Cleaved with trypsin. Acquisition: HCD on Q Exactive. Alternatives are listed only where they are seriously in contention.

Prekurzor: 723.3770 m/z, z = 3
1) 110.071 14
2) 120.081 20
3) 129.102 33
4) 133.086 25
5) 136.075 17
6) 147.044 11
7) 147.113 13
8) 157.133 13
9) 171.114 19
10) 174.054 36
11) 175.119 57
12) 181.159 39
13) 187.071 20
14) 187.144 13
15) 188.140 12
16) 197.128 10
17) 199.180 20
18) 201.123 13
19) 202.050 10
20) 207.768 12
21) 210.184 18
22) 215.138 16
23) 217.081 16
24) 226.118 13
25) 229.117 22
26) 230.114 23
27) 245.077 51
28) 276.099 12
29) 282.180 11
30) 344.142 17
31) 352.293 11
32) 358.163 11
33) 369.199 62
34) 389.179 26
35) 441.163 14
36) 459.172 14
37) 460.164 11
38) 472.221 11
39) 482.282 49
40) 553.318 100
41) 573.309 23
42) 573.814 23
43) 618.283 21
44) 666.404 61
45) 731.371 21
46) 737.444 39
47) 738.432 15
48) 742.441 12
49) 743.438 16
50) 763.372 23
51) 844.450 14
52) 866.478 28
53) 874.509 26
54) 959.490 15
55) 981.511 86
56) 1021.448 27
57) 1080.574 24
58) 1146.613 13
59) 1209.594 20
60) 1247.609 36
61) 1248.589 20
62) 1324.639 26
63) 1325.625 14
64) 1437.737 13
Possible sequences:
1) LGW(+31.99)TQLLDEVDEALALGHR (prob. 90%)
Modifications: dioxidation on W3
Molecular formula: C95H150N26O32
Theoretical neutral mass: 2167.0909 Da
Precursor error: +8.4 ppm
Explained intensity: 56%
Bond coverage: 15 of 18
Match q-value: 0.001
Fragment assignments:
1) 110.071 14 imm H
2) 120.081 20 ?
3) 129.102 33 ?
4) 133.086 25 ?
5) 136.075 17 ?
6) 147.044 11 ?
7) 147.113 13 ?
8) 157.133 13 ?
9) 171.114 19 b2
10) 174.054 36 ?
11) 175.119 57 y1
12) 181.159 39 ?
13) 187.071 20 ?
14) 187.144 13 ?
15) 188.140 12 ?
16) 197.128 10 ?
17) 199.180 20 ?
18) 201.123 13 internal LD-CO
19) 202.050 10 ?
20) 207.768 12 ?
21) 210.184 18 ?
22) 215.138 16 ?
23) 217.081 16 internal DE-CO
24) 226.118 13 ?
25) 229.117 22 internal LD
26) 230.114 23 internal TQ
27) 245.077 51 internal DE
28) 276.099 12 internal GW(+31.99)
29) 282.180 11 ?
30) 344.142 17 internal DEV
31) 352.293 11 ?
32) 358.163 11 internal LDE
33) 369.199 62 y3
34) 389.179 26 b3
35) 441.163 14 ?
36) 459.172 14 internal DEVD
37) 460.164 11 ?
38) 472.221 11 b4-H2O
39) 482.282 49 y4
40) 553.318 100 y5
41) 573.309 23 ?
42) 573.814 23 ?
43) 618.283 21 b5
44) 666.404 61 y6
45) 731.371 21 b6
46) 737.444 39 y7
47) 738.432 15 ?
48) 742.441 12 ?
49) 743.438 16 ?
50) 763.372 23 ?
51) 844.450 14 b7
52) 866.478 28 y8
53) 874.509 26 ?
54) 959.490 15 b8
55) 981.511 86 y9
56) 1021.448 27 ?
57) 1080.574 24 y10
58) 1146.613 13 ?
59) 1209.594 20 ?
60) 1247.609 36 ?
61) 1248.589 20 ?
62) 1324.639 26 y12
63) 1325.625 14 ?
64) 1437.737 13 y13